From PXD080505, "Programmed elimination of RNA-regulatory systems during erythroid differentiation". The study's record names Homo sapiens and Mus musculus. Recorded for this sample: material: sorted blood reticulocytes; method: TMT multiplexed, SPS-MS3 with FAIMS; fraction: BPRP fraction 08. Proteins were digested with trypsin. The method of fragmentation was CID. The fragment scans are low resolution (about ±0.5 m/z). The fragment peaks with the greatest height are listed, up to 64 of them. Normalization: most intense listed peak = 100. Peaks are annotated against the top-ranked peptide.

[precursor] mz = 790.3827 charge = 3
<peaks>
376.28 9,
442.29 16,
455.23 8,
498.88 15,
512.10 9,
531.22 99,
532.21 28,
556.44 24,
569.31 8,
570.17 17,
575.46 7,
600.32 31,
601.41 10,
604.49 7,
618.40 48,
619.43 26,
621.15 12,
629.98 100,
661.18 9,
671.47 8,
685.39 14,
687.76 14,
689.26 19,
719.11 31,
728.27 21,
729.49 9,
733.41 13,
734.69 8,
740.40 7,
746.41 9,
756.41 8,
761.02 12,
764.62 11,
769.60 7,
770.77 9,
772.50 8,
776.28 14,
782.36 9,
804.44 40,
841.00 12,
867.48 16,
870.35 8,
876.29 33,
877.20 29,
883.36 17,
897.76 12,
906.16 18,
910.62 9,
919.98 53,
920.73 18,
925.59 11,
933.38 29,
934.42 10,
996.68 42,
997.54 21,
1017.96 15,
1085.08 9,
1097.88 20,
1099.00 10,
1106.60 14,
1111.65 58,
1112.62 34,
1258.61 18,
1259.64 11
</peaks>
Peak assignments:
- 531.22: y4
- 618.40: y5
- 689.26: y6
- 804.44: y7
- 933.38: y8
- 1258.61: y11
- 629.98: y11 2+
- 687.76: y12 2+
- 772.50: y14 2+
- 600.32: b3
- 883.36: b6
- 996.68: b7
- 1111.65: b8
- 719.11: b11 2+
- 841.00: b13 2+
- 876.29: b14 2+
- 919.98: b15 2+
- 1017.96: b17 2+
- 1097.88: b18 2+
- 867.48: b14-H2O 2+
- 532.21: y4 iso1
- 601.41: b3 iso1
- 934.42: y8 iso1
- 997.54: b7 iso1
- 1112.62: b8 iso1
- 1259.64: y11 iso1
Proposed peptides:
1) (tmt)-LPC(cam)PEGLDPDIEDASPVC(cam)R [99%]
Chemical formula: C97[13C]4H162N25[15N]O35S2; Precursor error: +0.9 ppm; Share of listed intensity explained: 64%; Bond coverage: 12 of 18; Order taken from the database: L1-C3, P4-E5, P9-I11, P16-V17